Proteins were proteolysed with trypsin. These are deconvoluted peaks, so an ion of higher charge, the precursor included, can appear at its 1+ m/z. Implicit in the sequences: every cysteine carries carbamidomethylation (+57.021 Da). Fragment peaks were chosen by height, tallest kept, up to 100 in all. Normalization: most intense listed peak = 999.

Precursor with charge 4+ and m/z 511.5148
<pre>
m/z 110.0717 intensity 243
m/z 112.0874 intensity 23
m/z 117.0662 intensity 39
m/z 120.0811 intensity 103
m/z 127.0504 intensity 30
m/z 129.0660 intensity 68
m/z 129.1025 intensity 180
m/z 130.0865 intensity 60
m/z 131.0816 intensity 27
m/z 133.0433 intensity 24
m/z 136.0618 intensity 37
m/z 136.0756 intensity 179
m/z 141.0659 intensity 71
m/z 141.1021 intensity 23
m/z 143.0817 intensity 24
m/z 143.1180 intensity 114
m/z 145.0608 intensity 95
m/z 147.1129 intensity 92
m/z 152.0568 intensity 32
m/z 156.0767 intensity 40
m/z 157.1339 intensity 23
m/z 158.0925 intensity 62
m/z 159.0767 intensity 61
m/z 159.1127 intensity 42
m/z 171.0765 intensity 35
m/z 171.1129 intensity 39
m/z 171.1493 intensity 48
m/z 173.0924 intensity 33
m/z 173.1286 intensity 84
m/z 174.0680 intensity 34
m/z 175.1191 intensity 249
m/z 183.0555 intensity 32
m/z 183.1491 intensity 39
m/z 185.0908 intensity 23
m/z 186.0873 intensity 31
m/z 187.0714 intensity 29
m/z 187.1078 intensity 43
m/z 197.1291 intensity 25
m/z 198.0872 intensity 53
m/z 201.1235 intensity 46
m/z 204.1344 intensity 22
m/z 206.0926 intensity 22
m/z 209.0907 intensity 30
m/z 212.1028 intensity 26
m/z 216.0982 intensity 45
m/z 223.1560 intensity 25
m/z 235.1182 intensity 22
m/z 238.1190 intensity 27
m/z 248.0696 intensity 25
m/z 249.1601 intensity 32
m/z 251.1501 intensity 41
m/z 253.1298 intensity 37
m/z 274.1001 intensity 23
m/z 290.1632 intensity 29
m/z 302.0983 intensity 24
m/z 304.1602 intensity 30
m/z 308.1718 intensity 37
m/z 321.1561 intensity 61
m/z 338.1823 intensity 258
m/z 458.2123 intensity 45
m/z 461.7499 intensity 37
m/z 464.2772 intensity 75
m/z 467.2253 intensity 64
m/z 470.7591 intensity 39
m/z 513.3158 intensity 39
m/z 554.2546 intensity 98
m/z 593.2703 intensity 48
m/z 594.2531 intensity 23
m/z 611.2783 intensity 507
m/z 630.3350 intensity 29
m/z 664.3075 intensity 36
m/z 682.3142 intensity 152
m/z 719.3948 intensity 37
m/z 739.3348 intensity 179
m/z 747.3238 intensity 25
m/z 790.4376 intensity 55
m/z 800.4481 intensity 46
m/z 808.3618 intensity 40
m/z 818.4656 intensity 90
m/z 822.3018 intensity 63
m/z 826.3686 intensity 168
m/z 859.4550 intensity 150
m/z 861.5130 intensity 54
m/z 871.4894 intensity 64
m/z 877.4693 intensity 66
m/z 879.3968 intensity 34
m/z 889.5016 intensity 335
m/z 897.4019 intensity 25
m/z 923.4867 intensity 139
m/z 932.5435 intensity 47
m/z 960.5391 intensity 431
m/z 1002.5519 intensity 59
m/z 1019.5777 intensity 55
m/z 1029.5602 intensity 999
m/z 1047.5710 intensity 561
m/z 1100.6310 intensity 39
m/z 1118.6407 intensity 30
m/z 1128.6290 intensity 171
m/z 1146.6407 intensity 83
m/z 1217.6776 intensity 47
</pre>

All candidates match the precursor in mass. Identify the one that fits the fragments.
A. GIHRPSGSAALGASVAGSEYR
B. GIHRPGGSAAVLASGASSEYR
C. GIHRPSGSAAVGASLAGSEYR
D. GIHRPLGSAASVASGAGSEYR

The answer is D. Matched ions (b and y): 10 for A, 7 for B, 9 for C and 18 for D.

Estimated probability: 99%
Peak labels: 110.0717 immonium H, 112.0874 immonium R-NH3, 117.0662 internal GS-CO, 127.0504 internal GS-H2O, 129.0660 internal GA, 131.0816 internal SA-CO, 136.0756 immonium Y, 141.0659 internal SA-H2O, 143.0817 internal AA, 143.1180 a2, 145.0608 internal GS, 158.0925 y1-NH3, 159.0767 internal SA, 159.1127 internal SV-CO, 171.1129 b2, 175.1191 y1, 186.0873 internal GAG, 187.1078 internal SV, 198.0872 internal GSA-H2O, 216.0982 internal GSA, 223.1560 internal IH-CO, 251.1501 internal IH, 290.1632 b3-H2O, 308.1718 b3, 321.1561 y2-NH3, 338.1823 y2, 464.2772 b4, 467.2253 y3, 554.2546 y4, 593.2703 y5-H2O, 594.2531 y5-NH3, 611.2783 y5, 664.3075 y6-H2O, 682.3142 y6, 739.3348 y7, 800.4481 b8-H2O, 808.3618 y8-H2O, 818.4656 b8, 826.3686 y8, 871.4894 b9-H2O, 879.3968 y9-H2O, 889.5016 b9, 897.4019 y9, 932.5435 a10, 960.5391 b10, 1019.5777 a11, 1029.5602 b11-H2O, 1047.5710 b11, 1118.6407 a12, 1128.6290 b12-H2O, 1146.6407 b12, 1217.6776 b13